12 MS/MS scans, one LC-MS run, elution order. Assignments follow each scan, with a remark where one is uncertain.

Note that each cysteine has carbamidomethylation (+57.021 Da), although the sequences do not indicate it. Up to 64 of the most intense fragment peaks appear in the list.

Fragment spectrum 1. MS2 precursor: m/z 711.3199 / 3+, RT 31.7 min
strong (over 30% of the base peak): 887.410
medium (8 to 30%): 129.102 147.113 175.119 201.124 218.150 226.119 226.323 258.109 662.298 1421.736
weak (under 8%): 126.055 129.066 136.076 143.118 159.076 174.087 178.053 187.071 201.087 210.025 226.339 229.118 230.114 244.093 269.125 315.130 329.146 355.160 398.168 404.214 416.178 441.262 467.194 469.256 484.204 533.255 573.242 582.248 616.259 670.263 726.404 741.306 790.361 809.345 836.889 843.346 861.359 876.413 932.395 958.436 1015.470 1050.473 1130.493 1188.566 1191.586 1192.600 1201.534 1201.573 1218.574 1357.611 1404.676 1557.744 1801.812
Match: NSQEDLQDRHVSSEEAMR selected as M+1
Conf.: more likely than not, 70%
Could also be: N(+0.98)SQEDLQDRHVSSEEAMR (less likely, 10%)
A deamidated peptide is hard to tell from a heavier isotope of the unmodified one.
Fragment assignments, assuming the first: a2 at 174.09; y1 at 175.12; b6-NH3 at 670.26; y7 at 809.35; y14 2+ at 836.89; y10 at 1201.57; y13 at 1557.74; y15 at 1801.81

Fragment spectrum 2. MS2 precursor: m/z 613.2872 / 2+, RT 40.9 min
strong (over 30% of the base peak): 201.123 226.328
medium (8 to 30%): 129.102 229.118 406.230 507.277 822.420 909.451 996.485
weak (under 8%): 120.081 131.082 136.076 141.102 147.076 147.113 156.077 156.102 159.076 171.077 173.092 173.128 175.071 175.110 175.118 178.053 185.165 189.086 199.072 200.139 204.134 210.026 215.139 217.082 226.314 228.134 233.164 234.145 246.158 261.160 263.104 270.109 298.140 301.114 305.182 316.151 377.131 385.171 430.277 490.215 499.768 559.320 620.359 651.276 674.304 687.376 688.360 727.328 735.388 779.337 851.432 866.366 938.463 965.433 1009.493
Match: ESASYQ(+0.98)EALAR
Conf.: highly likely, 90%
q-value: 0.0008 | Organism: Rattus norvegicus
Fragment assignments: immonium Y at 136.08; y1 at 175.12; a2 at 189.09; b2-H2O at 199.07; b2 at 217.08; y2 at 246.16; b3-H2O at 270.11; y4 at 430.28; y5 at 559.32; y6 at 688.36; y7 at 851.43; y8 at 938.46; y9 at 1009.49

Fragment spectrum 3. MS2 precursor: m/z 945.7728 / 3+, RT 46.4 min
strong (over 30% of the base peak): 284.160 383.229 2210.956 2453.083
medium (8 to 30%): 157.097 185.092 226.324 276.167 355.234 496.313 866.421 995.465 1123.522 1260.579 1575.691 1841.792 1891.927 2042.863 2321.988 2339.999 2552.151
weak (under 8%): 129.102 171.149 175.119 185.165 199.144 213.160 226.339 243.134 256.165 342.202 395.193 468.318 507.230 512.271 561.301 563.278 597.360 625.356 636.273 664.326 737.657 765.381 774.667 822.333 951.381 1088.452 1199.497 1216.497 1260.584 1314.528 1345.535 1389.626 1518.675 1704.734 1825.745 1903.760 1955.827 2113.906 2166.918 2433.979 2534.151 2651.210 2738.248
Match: PSVVIEPASNHEGEEHQETTTGTETR
Conf.: almost certain, 99%
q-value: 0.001 | Organism: Rattus norvegicus
Fragment assignments: a2 at 157.10; int VV-CO at 171.15; y1 at 175.12; b2 at 185.09; int VI-CO at 185.17; int VV at 199.14; int VI at 213.16; int IE at 243.13; a3 at 256.17; y2 at 276.17; b3 at 284.16; int VIE at 342.20; a4 at 355.23; b4 at 383.23; a5 at 468.32; b5 at 496.31; int PASNH at 507.23; y5 at 563.28; a6 at 597.36; b6 at 625.36; int PASNHE at 636.27; y6 at 664.33; y7 at 765.38; y8 at 866.42; y9 at 995.47; y10 at 1123.52; y11 at 1260.58; y12 at 1389.63; y13 at 1518.68; y14 at 1575.69; y15 at 1704.73; y16 at 1841.79; y17 at 1955.83; y18 at 2042.86; y19 at 2113.91; y20 at 2210.96; y21-H2O at 2321.99; y21 at 2340.00; y22 at 2453.08; y23-H2O at 2534.15; y23 at 2552.15; y24 at 2651.21; y25 at 2738.25

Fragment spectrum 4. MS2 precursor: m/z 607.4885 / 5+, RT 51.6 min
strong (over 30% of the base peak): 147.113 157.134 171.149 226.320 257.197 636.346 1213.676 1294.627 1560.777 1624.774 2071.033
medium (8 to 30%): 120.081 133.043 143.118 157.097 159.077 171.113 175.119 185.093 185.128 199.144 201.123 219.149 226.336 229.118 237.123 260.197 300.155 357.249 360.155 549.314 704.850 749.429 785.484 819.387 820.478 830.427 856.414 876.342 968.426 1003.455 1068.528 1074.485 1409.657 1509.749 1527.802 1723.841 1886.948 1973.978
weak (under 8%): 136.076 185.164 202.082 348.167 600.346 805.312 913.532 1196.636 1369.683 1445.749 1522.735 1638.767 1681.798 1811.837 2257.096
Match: VASASGGSCDAPSPFN(+0.98)HRPGRPYCPFIK
Conf.: highly likely, 85%
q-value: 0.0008 | Organism: Rattus norvegicus
Fragment assignments: immonium F at 120.08; immonium C(cam) at 133.04; immonium Y at 136.08; a2 at 143.12; y1 at 147.11; b2 at 171.11; y2 at 260.20; b20-H2O 2+ at 968.43; y12 at 1527.80; y15 at 1886.95; y16 at 1973.98; y17 at 2071.03; y19 at 2257.10

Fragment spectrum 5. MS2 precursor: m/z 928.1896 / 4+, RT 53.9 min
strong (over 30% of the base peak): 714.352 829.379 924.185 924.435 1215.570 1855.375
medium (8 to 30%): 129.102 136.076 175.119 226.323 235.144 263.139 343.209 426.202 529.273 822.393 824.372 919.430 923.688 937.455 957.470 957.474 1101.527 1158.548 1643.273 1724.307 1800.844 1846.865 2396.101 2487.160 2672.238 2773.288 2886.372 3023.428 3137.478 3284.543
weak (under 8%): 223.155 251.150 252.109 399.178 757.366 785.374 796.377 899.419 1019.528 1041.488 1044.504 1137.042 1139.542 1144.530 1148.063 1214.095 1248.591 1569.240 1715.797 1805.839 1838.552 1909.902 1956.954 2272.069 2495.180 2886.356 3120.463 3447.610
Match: VYYFNHITNASQWERPSGGSTVGGGSKN(+0.98)GQGEPAR
Conf.: almost certain, 99%
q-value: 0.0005 | Organism: Rattus norvegicus
Fragment assignments: immonium Y at 136.08; y1 at 175.12; int HI-CO at 223.16; a2 at 235.14; int HI at 251.15; int NH at 252.11; b2 at 263.14; y3 at 343.21; int FNH at 399.18; b3 at 426.20; y5 at 529.27; y7 at 714.35; a6 at 796.38; b6 at 824.37; y8 at 829.38; p-H2O 4+ at 923.69; b7 at 937.46; y9 at 957.47; y10 at 1044.50; y11 at 1101.53; y12 at 1158.55; y13 at 1215.57; y31 2+ at 1569.24; y33-NH3 2+ at 1715.80; y33 2+ at 1724.31; y20 at 1800.84; y34 2+ at 1805.84; p 2+ at 1855.38; b15 at 1909.90; y21 at 1956.95; y23 at 2272.07; b21 at 2396.10; y25 at 2487.16; b22 at 2495.18; y27 at 2672.24; y28 at 2773.29; y29 at 2886.37; y30 at 3023.43; y31-NH3 at 3120.46; y31 at 3137.48; y32 at 3284.54; y33 at 3447.61

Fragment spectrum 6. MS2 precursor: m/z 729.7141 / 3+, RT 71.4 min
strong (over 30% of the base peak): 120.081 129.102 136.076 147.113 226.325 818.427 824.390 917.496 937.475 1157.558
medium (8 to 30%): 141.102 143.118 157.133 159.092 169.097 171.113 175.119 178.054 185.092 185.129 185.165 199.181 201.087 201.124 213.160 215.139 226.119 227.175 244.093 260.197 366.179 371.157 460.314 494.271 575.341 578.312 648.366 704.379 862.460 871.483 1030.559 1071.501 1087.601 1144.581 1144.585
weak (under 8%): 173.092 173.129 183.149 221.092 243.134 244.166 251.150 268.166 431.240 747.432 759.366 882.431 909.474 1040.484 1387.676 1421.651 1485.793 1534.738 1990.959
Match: VGSHITGGDIYGIVNEN(+0.98)SLIK
Conf.: almost certain, 99%
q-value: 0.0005 | Organism: Rattus norvegicus
Fragment assignments: a2 at 129.10; immonium Y at 136.08; int GI-CO at 143.12; y1 at 147.11; int GI at 171.11; int SL-CO at 173.13; int IV-CO at 185.17; int LI-CO at 199.18; int SL at 201.12; int IV at 213.16; int IT at 215.14; int YG at 221.09; b3-H2O at 226.12; int LI at 227.18; int NE at 244.09; int HI at 251.15; y2 at 260.20; y4 at 460.31; b5 at 494.27; y5 at 575.34; y6 at 704.38; y7 at 818.43; b9 at 824.39; a10 at 909.47; y8 at 917.50; b10 at 937.48; y10 at 1087.60; b12 at 1157.56

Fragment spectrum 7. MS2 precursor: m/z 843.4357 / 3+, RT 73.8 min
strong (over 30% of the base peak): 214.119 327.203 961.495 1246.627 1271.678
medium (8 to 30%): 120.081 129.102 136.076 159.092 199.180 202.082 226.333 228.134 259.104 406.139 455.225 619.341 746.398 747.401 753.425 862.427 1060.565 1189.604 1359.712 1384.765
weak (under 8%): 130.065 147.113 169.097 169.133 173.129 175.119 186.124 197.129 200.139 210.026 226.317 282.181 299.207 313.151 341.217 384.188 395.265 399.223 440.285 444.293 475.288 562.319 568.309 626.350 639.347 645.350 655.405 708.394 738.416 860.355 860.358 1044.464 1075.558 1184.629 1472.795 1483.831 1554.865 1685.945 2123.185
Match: NSGM(+15.99)PSGAAAIAVLPVTLDTPMNRK selected as M+1
Conf.: almost certain, 99%
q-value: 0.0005 | Organism: Rattus norvegicus
Fragment assignments: y1-H2O at 129.10; y1 at 147.11; b2 at 202.08; int AAA at 214.12; b3 at 259.10; int PSGA at 313.15; int AAAI at 327.20; int PSGAA at 384.19; b4 at 406.14; int PSGAAA at 455.23; y5 at 645.35; y6 at 746.40; y6 iso1 at 747.40; b10 at 860.36; y9 at 1075.56; y11 at 1271.68; y12 at 1384.77; y13 at 1483.83; y14 at 1554.87

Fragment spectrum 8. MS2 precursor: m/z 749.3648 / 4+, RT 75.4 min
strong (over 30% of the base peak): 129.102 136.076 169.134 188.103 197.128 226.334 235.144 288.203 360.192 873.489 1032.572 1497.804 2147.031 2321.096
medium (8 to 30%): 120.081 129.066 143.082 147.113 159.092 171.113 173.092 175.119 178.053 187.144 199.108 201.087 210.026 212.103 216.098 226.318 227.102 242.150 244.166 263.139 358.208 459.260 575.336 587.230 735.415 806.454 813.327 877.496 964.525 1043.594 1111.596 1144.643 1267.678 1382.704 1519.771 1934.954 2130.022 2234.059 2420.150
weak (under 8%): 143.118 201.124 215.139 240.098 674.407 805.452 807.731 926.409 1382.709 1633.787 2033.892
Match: NTPVYVSSPTWENHN(+0.98)GVFSAAGFKDIR
Conf.: almost certain, 98%
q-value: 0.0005 | Organism: Rattus norvegicus
Fragment assignments: immonium F at 120.08; immonium Y at 136.08; immonium W at 159.09; y1 at 175.12; a2 at 188.10; b2 at 216.10; y2 at 288.20; int PVY at 360.19; int PVYV at 459.26; y6 at 735.42; y7 at 806.45; y8 at 877.50; y9 at 964.53; y10 at 1111.60; y12 at 1267.68; y13 at 1382.71; y14 at 1519.77; y19-NH3 at 2130.02; y19 at 2147.03; y20 at 2234.06; y21 at 2321.10; y22 at 2420.15

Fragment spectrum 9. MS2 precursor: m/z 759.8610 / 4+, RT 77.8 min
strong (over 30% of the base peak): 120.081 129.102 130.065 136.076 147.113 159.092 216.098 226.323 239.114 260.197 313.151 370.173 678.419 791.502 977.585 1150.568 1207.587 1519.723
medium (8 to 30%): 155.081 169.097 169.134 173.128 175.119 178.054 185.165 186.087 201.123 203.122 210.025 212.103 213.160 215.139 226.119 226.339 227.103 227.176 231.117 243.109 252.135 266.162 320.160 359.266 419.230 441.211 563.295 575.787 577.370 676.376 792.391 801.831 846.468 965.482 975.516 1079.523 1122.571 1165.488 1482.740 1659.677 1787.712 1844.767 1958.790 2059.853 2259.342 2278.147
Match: HKDGSYSAFGDHN(+0.98)GQGQGNTWLTAFVLK
Conf.: highly likely, 90%
Could also be: HKDGSYSAFGDHNGQ(+0.98)GQGNTWLTAFVLK (less likely, 5%)
These differ only in where the modification sits.
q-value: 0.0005
Fragment assignments, assuming the first: immonium F at 120.08; y1-H2O at 129.10; immonium Y at 136.08; y1 at 147.11; immonium W at 159.09; int GQG at 243.11; y2 at 260.20; b2 at 266.16; int TAF at 320.16; y3 at 359.27; int TAFV at 419.23; y5 at 577.37; y6 at 678.42; y7 at 791.50; b15 2+ at 801.83; y8 at 977.59; b11 at 1165.49; b16 at 1659.68; b18 at 1844.77; b19 at 1958.79; b20 at 2059.85

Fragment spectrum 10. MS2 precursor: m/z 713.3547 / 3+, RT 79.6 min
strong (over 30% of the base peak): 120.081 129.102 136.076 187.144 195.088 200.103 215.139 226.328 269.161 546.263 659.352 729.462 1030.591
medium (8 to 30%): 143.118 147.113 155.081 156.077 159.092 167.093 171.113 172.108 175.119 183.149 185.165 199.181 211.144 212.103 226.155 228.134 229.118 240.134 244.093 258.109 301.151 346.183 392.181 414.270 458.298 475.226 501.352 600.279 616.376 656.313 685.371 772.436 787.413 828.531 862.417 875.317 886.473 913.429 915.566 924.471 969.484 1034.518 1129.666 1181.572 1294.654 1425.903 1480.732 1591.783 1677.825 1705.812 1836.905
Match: AQTLDQWLEQHKGDFAHL selected as M+1
Conf.: almost certain, 99%
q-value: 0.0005
Fragment assignments: immonium F at 120.08; immonium W at 159.09; a2 at 172.11; b2 at 200.10; y2 at 269.16; b3 at 301.15; y7 at 787.41; y14 2+ at 862.42; y8 at 924.47; y16 2+ at 969.48; y9-H2O at 1034.52; y10 at 1181.57; y11 at 1294.65; y12 at 1480.73; y13-NH3 at 1591.78; y14-H2O at 1705.81; y15 at 1836.91

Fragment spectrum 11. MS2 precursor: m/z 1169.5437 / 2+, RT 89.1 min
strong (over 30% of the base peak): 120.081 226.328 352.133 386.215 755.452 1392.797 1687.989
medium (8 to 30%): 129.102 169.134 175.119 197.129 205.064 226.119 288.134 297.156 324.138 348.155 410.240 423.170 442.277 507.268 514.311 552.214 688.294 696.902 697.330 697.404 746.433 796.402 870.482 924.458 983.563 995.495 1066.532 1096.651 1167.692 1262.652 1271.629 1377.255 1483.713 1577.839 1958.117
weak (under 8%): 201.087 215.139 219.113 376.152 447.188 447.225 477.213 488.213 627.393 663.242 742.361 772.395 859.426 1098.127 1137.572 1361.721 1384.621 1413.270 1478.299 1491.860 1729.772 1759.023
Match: EFAFLDMPDGGQGISSQDGPLR selected as M+1
Conf.: highly likely, 90%
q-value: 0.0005 | Organism: Rattus norvegicus
Fragment assignments: immonium F at 120.08; y1 at 175.12; b3 at 348.16; y4 at 442.28; b4-H2O at 477.21; y15 2+ at 742.36; y7 at 772.40; y8 at 859.43; y13 at 1271.63; y15 at 1483.71; y17 at 1729.77

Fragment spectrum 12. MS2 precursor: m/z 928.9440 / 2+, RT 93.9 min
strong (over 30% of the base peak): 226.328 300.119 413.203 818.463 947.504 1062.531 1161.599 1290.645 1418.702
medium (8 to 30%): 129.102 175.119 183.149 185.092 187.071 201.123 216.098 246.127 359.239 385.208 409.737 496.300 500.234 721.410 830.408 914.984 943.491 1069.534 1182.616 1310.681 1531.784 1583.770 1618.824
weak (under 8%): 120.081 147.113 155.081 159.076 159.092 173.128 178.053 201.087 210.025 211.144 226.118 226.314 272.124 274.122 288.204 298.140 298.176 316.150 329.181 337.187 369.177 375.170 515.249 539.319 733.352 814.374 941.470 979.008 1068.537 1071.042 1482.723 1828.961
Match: CITGDQLGALYQ(+0.98)DFVR
Conf.: more likely than not, 75%
Fragment assignments: immonium F at 120.08; y1 at 175.12; a2 at 246.13; b2 at 274.12; b3 at 375.17; y13-NH3 2+ at 733.35; y7 at 941.47; y9 at 1069.53; y10 at 1182.62; y11 at 1310.68; y13 at 1482.72; y14 at 1583.77

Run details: The biological material was derived from Rattus norvegicus. The sample: strain: Brown Norway; material: visual cortex. Peptides were produced with trypsin as the protease. Acquired on Orbitrap Exploris 480.